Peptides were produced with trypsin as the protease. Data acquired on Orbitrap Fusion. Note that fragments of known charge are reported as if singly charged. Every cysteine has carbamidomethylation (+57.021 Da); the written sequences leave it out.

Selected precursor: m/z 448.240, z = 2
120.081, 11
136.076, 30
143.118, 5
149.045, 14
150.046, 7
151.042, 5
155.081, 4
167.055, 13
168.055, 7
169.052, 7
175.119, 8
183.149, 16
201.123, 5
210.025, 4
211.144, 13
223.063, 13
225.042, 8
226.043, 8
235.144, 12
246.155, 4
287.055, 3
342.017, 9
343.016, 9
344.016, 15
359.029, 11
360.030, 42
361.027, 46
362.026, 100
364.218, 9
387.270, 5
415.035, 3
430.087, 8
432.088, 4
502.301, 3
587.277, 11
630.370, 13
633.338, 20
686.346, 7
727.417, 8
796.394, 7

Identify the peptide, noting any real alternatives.
VYMDVLR
Assignment confidence: 0.99

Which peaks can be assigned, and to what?
- y1, 175.119
- y3, 387.270
- y4, 502.301
- y5, 633.338
- y6, 796.394
- a2, 235.144
- imm(Y), 136.076

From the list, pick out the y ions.
y1, y3, y4, y5 and y6.

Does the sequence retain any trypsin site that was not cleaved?
Missed sites: 0.

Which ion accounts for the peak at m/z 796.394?
The signal at m/z 796.394 corresponds to y6, namely the last 6 residues (YMDVLR), charge 1+.